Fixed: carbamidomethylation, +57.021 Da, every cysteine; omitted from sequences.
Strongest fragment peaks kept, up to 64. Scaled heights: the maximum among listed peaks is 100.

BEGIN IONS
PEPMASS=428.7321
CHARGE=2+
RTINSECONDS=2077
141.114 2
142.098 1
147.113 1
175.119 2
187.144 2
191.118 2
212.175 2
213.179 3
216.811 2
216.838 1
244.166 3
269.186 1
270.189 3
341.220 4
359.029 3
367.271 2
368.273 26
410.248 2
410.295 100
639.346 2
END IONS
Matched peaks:
341.220	y3
244.166	y2
187.144	a2
147.113	y1
Possible identities:
  ITWDPPK (confidence 90%)
PTMs: none
Theoretical neutral mass: 855.4491 Da
Precursor error: +0.7 ppm
Matched intensity: 6%
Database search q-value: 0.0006
Protein: Fibronectin type-III domain-containing protein 3A (FNDC3A, A0A3Q1LW57)
Residues: 645-651
Residues the ladder does not order: I1-D4

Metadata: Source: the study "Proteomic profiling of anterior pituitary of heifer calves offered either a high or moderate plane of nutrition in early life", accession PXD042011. Derived from Bos taurus. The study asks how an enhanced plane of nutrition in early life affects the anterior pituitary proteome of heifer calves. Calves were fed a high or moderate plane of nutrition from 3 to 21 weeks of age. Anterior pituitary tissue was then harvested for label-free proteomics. Recorded for this sample: material: anterior pituitary; time: 21 weeks of age. The protease here was trypsin. Fragment spectra were generated by HCD and measured on Q Exactive HF.